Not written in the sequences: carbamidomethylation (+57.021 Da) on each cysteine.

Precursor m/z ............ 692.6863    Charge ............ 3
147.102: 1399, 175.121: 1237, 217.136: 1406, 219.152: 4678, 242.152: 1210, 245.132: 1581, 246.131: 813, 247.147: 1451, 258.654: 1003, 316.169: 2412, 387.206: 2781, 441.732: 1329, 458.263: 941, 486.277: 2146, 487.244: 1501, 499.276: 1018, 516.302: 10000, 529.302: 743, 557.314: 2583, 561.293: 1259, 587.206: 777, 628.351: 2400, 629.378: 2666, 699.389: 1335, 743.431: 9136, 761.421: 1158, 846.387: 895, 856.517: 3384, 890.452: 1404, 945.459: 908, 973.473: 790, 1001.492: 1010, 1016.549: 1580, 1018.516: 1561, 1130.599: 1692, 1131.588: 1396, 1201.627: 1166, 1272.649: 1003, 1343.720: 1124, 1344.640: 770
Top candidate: ETDQMLQVLQESLGELDK (prob. 60%)
Identified fragments: 487.244: y4-NH3; 561.293: y5; 587.206: b5-H2O; 890.452: y8; 1001.492: y9-NH3; 1018.516: y9; 1131.588: y10

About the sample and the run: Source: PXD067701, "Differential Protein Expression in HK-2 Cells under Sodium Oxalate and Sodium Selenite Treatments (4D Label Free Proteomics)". Taxon: Homo sapiens. Sample details: strain: HK-2; material: cells. Protease for the digest: trypsin. Instrument used: Q Exactive. Fragmentation used: HCD.